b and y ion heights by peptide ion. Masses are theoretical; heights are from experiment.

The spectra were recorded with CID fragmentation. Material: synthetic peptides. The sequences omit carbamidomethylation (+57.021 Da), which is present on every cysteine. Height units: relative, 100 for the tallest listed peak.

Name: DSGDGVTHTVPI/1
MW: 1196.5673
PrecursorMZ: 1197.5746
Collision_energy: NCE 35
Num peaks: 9
566.330 3 y5
667.377 1 y6
769.311 5 b8
823.467 2 y8
870.359 18 b9
969.427 100 b10
995.516 2 y10
1066.480 1 b11
1082.548 10 y11

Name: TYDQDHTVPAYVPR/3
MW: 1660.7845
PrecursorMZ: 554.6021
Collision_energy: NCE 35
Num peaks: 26
175.119 1 y1
265.118 6 b2
272.172 4 y2
351.700 100 y6²⁺
371.240 5 y3
380.145 2 b3
401.235 3 y7²⁺
431.172 4 b7²⁺
480.707 41 b8²⁺
508.204 1 b4
520.288 5 y9²⁺
529.233 5 b9²⁺
534.303 22 y4
564.751 5 b10²⁺
577.801 2 y10²⁺
605.341 10 y5
623.231 1 b5
641.831 4 y11²⁺
695.817 2 b12²⁺
699.344 77 y12²⁺
702.393 60 y6
744.344 1 b13²⁺
760.290 2 b6
780.876 3 y13²⁺
861.337 3 b7
960.406 43 b8

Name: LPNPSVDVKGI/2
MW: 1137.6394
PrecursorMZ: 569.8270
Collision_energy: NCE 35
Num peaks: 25
189.123 5 y2
211.144 11 b2
266.160 1 y5²⁺
317.218 15 y3
325.187 17 b3
359.211 4 y7²⁺
407.737 19 y8²⁺
416.287 50 y4
422.240 9 b4
464.759 35 y9²⁺
475.769 12 b9²⁺
504.280 28 b10²⁺
509.272 9 b5
513.285 100 y10²⁺
531.314 42 y5
608.340 14 b6
630.382 24 y6
717.414 16 y7
723.367 98 b7
814.467 90 y8
822.436 43 b8
928.510 27 y9
950.531 24 b9
1007.552 2 b10
1025.563 5 y10

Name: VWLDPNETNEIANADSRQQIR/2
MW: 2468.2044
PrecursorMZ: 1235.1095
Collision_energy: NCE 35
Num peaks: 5
787.453 11 y6
808.411 3 y14²⁺
978.480 100 y17²⁺
1027.482 1 b18²⁺
1682.766 2 b15

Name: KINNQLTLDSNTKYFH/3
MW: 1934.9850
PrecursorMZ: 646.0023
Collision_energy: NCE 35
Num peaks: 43
242.186 4 b2
297.655 3 y4²⁺
299.669 2 b5²⁺
303.145 9 y2
348.179 5 y5²⁺
356.229 6 b3
405.201 7 y6²⁺
406.735 14 b7²⁺
448.717 64 y7²⁺
463.277 2 b8²⁺
466.208 22 y3
470.272 13 b4
506.230 12 y8²⁺
520.790 7 b9²⁺
562.772 13 y9²⁺
564.306 16 b10²⁺
594.303 26 y4
598.331 22 b5
613.296 48 y10²⁺
621.328 13 b11²⁺
669.838 17 y11²⁺
671.852 9 b12²⁺
695.351 28 y5
711.415 27 b6
733.867 7 y12²⁺
735.899 9 b13²⁺
790.889 19 y13²⁺
809.394 29 y6
812.462 51 b7
817.431 52 b14²⁺
847.910 97 y14²⁺
890.965 100 b15²⁺
896.426 30 y7
904.452 95 y15²⁺
925.547 17 b8
1011.453 27 y8
1040.573 34 b9
1124.537 12 y9
1127.605 4 b10
1225.585 8 y10
1241.648 3 b11
1338.669 2 y11
1342.696 4 b12

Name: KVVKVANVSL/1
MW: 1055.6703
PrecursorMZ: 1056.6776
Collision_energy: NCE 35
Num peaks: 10
327.239 1 b3
455.334 3 b4
554.402 7 b5
625.440 6 b6
730.446 6 y7
739.482 10 b7
829.514 5 y8
838.551 100 b8
925.583 25 b9
928.583 3 y9

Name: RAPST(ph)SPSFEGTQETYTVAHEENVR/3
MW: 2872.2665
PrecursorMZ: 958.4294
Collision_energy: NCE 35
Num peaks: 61
274.187 1 y2
323.661 2 y5²⁺
325.198 1 b3
388.230 10 y3
389.168 3 b7²⁺
392.191 18 y6²⁺
412.230 5 b4
427.709 4 y7²⁺
432.684 1 b8²⁺
477.244 13 y8²⁺
506.218 2 b9²⁺
517.273 19 y4
527.767 9 y9²⁺
570.740 2 b10²⁺
593.244 5 b5
599.250 4 b11²⁺
609.299 10 y10²⁺
646.315 38 y5
649.774 5 b12²⁺
659.823 13 y11²⁺
680.276 9 b6
713.804 5 b13²⁺
724.344 10 y12²⁺
777.329 4 b7
778.325 5 b14²⁺
783.374 77 y6
788.374 14 y13²⁺
828.849 15 b15²⁺
838.897 15 y14²⁺
854.411 100 y7
864.361 19 b8
867.408 29 y15²⁺
910.380 69 b16²⁺
931.929 43 y16²⁺
953.480 4 y8
1005.464 8 y17²⁺
1010.438 5 b18²⁺
1011.430 8 b9
1048.980 7 y18²⁺
1054.528 43 y9
1097.506 28 y19²⁺
1114.486 11 b20²⁺
1141.022 73 y20²⁺
1179.008 8 b21²⁺
1197.494 3 b11
1217.591 24 y10
1231.529 3 y21²⁺
1243.529 10 b22²⁺
1275.045 15 y22²⁺
1298.541 3 b12
1300.551 9 b23²⁺
1318.639 16 y11
1323.571 19 y23²⁺
1350.085 10 b24²⁺
1359.090 2 y24²⁺
1426.600 3 b13
1447.681 10 y12
1555.642 3 b14
1575.740 2 y13
1676.787 2 y14
1733.809 1 y15

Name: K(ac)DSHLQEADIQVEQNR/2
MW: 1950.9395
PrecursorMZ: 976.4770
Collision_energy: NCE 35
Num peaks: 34
286.140 1 b2
289.162 1 y2
373.172 3 b3
417.220 21 y3
510.231 19 b4
533.744 1 b9²⁺
546.263 39 y4
623.315 45 b5
645.331 43 y5
665.323 1 y11²⁺
721.865 1 y12²⁺
751.373 34 b6
773.390 63 y6
790.395 30 y13²⁺
833.911 100 y14²⁺
880.416 42 b7
886.474 93 y7
889.421 1 b15²⁺
891.424 5 y15²⁺
951.453 33 b8
1001.501 47 y8
1066.480 62 b9
1072.538 67 y9
1179.564 43 b10
1201.581 60 y10
1307.623 25 b11
1329.639 66 y11
1406.691 30 b12
1442.723 42 y12
1535.734 13 b13
1579.782 2 y13
1663.792 3 b14
1666.814 1 y14
1777.835 5 b15

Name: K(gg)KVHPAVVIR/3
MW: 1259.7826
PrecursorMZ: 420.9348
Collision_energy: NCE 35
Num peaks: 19
175.119 3 y1
288.203 2 y2
304.187 8 b4²⁺
327.719 100 y6²⁺
352.714 2 b5²⁺
371.240 5 b2
387.271 10 y3
388.232 20 b6²⁺
396.248 6 y7²⁺
437.767 4 b7²⁺
445.782 3 y8²⁺
470.309 2 b3
486.340 31 y4
487.301 13 b8²⁺
509.830 4 y9²⁺
543.843 4 b9²⁺
557.377 13 y5
607.367 38 b4
654.430 10 y6

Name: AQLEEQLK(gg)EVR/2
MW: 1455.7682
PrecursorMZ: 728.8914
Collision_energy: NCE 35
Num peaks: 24
274.187 26 y2
313.187 14 b3
379.730 2 y5²⁺
403.230 59 y3
442.230 13 b4
443.759 1 y6²⁺
508.280 6 y7²⁺
527.780 2 b8²⁺
571.272 10 b5
572.801 11 y8²⁺
629.344 100 y9²⁺
641.836 1 b10²⁺
645.368 78 y4
693.373 10 y10²⁺
699.331 16 b6
758.452 44 y5
812.415 27 b7
886.510 45 y6
1015.553 68 y7
1054.553 34 b8
1144.596 51 y8
1183.595 17 b9
1257.680 40 y9
1282.664 33 b10